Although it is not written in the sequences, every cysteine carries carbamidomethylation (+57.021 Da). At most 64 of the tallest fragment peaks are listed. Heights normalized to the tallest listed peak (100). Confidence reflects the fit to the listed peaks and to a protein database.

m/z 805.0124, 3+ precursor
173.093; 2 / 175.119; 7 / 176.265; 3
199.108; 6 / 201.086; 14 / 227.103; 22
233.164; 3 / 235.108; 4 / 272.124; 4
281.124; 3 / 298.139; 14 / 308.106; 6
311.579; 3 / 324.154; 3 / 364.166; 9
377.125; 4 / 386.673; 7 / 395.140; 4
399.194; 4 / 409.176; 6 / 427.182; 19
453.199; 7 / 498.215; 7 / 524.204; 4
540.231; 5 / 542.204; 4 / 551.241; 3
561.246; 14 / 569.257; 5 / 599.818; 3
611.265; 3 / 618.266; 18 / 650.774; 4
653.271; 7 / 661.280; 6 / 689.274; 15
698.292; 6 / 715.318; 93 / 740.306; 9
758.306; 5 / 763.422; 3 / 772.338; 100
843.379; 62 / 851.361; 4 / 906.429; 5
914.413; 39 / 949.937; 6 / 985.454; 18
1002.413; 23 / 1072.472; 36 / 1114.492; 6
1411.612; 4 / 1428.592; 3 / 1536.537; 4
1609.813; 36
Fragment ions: [(175.12, "y(1) +R"), (561.25, "y(4) +PCE"), (281.12, "y(4)++"), (618.27, "y(5) +G"), (715.32, "y(6) +P"), (772.34, "y(7) +G"), (386.67, "y(7)++"), (843.38, "y(8) +A"), (914.41, "y(9) +A"), (985.45, "y(10) +A"), (1114.49, "y(11) +E"), (1411.61, "y(14) +PEA"), (235.11, "b(2) +FS"), (542.20, "b(4) +FC"), (689.27, "b(5) +F"), (1002.41, "b(8) +SPE"), (1428.59, "b(12)"), (272.12, "y(4)-H2O++"), (698.29, "y(6)-NH3"), (364.17, "b(3)-H2O"), (524.20, "b(4)-H2O"), (758.31, "b(6)-H2O"), (661.28, "a(5)"), (173.09, "EA-CO internal"), (199.11, "PE-CO internal"), (201.09, "EA internal"), (227.10, "PE internal"), (298.14, "PEA internal"), (308.11, "FC internal"), (324.15, "PEP internal"), (377.13, "SFC-H2O internal"), (395.14, "SFC internal"), (427.18, "EPEA internal"), (453.20, "PEPE internal"), (498.22, "PEAEA internal"), (569.26, "PEAEAA internal")]
Match: FSFCFSPEPEAEAAAGPGPCER [very high, 99%]
Mods: only the fixed ones | Molecular formula: C105H149N27O35S2 | Theoretical neutral mass: 2412.0151 Da | Precursor mass error: +0.1 ppm | Intensity explained: 79% | Cleavages seen: 13 of 21 | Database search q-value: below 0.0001 | Protein: Sequestosome-1 (Sqstm1, O08623) | Residues: 23-44 | Taxon: Rattus norvegicus | Observed mass: 2412.015 Da

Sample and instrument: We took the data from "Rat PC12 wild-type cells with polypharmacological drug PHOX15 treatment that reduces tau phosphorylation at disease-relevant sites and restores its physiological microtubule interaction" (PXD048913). Sampled organism(s): Rattus norvegicus. The study tests whether the 2-phenyloxazole compound PHOX15, which inhibits tau aggregation and the tau kinases GSK3β and Cdk5, changes protein levels and phosphorylation in neuronal cells. Neuronally differentiated rat PC12 cells were treated with PHOX15 or DMSO carrier and analysed by label-free proteomics and TiO2-enriched phosphoproteomics. Protease used: trypsin. Note that the instrument was Q Exactive.